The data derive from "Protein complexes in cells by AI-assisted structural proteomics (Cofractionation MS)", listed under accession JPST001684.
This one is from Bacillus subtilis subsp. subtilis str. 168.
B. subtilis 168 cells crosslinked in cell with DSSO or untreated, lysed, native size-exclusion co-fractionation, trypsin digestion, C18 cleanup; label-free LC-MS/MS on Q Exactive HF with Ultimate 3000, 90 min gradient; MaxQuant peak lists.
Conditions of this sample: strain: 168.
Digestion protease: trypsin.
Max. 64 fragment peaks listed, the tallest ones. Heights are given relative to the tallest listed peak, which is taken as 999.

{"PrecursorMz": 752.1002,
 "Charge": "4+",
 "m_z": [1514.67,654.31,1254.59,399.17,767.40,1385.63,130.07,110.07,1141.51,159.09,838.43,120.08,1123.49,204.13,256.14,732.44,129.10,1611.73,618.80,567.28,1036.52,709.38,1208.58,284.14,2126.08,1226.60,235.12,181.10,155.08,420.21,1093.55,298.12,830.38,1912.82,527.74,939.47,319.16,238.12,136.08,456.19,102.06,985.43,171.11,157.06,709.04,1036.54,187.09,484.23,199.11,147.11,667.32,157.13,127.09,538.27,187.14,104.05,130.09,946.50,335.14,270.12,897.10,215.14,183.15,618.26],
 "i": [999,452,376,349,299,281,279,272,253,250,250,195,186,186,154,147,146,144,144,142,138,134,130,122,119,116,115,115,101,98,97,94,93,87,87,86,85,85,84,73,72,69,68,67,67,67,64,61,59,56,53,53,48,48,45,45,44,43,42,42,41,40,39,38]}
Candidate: RAFYEYHSSLMEPWDGPTAISFTDGK, firm
Backbone bonds with an ion: 22 of 25 | Species: Bacillus subtilis | Neutral mass: 3004.372 Da
Marked peaks:
Imm-E 102.06
Imm-M 104.05
Imm-H 110.07
Imm-F 120.08
GP-CO internal 127.09
y1-H2O+ 129.10
y1-NH3+ 130.09
Imm-Y 136.08
y1+ 147.11
GP internal 155.08
Imm-W 159.09
PT-CO internal 171.11
PT-H2O internal 181.10
PT internal 199.11
y2+ 204.13
y5++ 284.14
y3+ 319.16
PWD internal 399.17
y4+ 420.21
PWDG internal 456.19
b7++ 484.23
b8++ 527.74
b4+ 538.27
y5+ 567.28
b10-H2O++ 618.80
y6+ 654.31
b5+ 667.32
y7+ 767.40
b6+ 830.38
y8+ 838.43
y9+ 939.47
b16++ 985.43
y10+ 1036.54
y11+ 1093.55
b9-H2O+ 1123.49
b9+ 1141.51
y12+ 1208.58
a10+ 1226.60
b10+ 1254.59
b11+ 1385.63
b12+ 1514.67
b13+ 1611.73
b15+ 1912.82